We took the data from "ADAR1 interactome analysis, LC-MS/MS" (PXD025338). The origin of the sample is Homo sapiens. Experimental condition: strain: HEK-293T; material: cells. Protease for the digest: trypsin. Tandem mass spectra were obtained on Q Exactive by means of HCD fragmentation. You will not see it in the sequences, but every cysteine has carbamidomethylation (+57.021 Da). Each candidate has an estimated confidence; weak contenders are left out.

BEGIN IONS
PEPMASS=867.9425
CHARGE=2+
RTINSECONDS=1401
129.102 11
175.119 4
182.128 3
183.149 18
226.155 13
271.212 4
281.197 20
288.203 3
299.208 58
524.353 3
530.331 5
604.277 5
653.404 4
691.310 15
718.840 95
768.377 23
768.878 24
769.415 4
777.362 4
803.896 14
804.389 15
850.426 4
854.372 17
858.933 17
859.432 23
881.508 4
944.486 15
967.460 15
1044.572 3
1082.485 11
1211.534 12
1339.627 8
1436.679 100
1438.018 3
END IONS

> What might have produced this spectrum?
KAVPKEDIYSGGGGGGSR
Est. probability: 0.99
Other possibilities: -

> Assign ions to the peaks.
y1 = 175.12; b2-H2O = 182.13; int PK = 226.16; a3 = 271.21; b3-H2O = 281.20; b3 = 299.21; b5 = 524.35; y8 = 604.28; b6 = 653.40; y9 = 691.31; y15(2+) = 718.84; y16(2+) = 768.38; y16(2+) 13C = 768.88; y17(2+) = 803.90; y10 = 854.37; prec-H2O(2+) = 858.93; prec-NH3(2+) = 859.43; b8 = 881.51; y11 = 967.46; b9 = 1044.57; y12 = 1082.49; y13 = 1211.53; y14 = 1339.63; y15 = 1436.68